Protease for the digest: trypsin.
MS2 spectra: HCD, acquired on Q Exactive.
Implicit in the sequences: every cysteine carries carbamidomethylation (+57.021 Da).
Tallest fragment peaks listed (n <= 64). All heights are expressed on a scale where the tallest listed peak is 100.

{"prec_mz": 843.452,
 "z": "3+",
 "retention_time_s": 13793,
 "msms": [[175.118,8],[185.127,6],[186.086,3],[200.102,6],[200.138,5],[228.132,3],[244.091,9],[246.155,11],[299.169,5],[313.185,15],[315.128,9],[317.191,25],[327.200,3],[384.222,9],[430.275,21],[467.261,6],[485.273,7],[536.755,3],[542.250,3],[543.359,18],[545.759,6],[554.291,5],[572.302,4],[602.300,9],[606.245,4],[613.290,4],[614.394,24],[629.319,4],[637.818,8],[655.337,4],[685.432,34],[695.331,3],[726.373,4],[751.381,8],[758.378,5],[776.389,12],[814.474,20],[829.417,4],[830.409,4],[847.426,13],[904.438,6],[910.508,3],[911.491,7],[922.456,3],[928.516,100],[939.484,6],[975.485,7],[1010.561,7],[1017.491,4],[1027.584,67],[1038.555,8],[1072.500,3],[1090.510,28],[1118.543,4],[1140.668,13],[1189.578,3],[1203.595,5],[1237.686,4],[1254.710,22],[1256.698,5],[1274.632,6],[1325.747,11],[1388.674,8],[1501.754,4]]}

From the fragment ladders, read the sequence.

Precursor: m/z 843.452; charge: 3+; neutral mass: 2527.334 Da.

y ladder, starting at 19.018 for water plus a proton, read from the C-terminus:
y1 175.118: +156.100 = R
y2 246.155: +71.037 = A
y3 317.191: +71.036 = A
y4 430.275: +113.084 = L/I
y5 543.359: +113.084 = L/I
y6 614.394: +71.035 = A
y7 685.432: +71.038 = A
y8 814.474: +129.042 = E
y9 928.516: +114.042 = N
y10 1027.584: +99.068 = V
y11 1140.668: +113.084 = L/I
y12 1254.710: +114.042 = N
y13 1325.747: +71.037 = A
Final y -> MH+: 1202.59 = a stretch of undetermined residues

b ladder from the N-terminus, baseline proton = 1.007:
b2 185.127: +184.120 = tentatively A + L/I, order unknown
b3 313.185: +128.058 = Q
b4 384.222: +71.037 = A
b5 485.273: +101.051 = T
b6 572.302: +87.029 = S
b7 629.319: +57.017 = G
b8 776.389: +147.070 = F
b9 847.426: +71.037 = A
b? 975.485: +128.059 = tentatively Q, or A + G, order unknown
b? 1090.510: +115.025 = D
b? 1203.595: +113.085 = L/I
b? 1274.632: +71.037 = A
b? 1388.674: +114.042 = N
b? 1501.754: +113.080 = L/I

Combined: [184.120]QATSGFA[128.059]DLANLVNEAALLAAR. These steps give only the mass of each gap. Read L as L or I.

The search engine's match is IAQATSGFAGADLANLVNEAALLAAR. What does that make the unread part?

IA accounts for the 184.120 gap (calc. 184.121).
GA accounts for the 128.059 gap (calc. 128.059).
Calculated mass 2527.339 Da; observed 2527.334 Da.

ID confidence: 0.99
Labelled peaks:
928.516  y9
1027.584  y10
685.432  y7
1090.510  b12
317.191  y3
614.394  y6
1254.710  y12
430.275  y4
814.474  y8
543.359  y5
313.185  b3
1140.668  y11
847.426  b9
776.389  b8
246.155  y2
1325.747  y13
384.222  b4
244.091  internal NE
315.128  internal NEA
175.118  y1
1388.674  b15
485.273  b5
911.491  y9-NH3
1010.561  y10-NH3
975.485  b11
185.127  b2
1274.632  b14
467.261  b5-H2O
200.102  internal AQ
1203.595  b13
758.378  b8-H2O
299.169  internal LAN
554.291  b6-H2O
200.138  internal NL-CO
572.302  b6
829.417  b9-H2O
1501.754  b16
1237.686  y12-NH3
629.319  b7
1072.500  b12-H2O
910.508  y9-H2O
327.200  internal NLV
186.086  internal AN
228.132  internal NL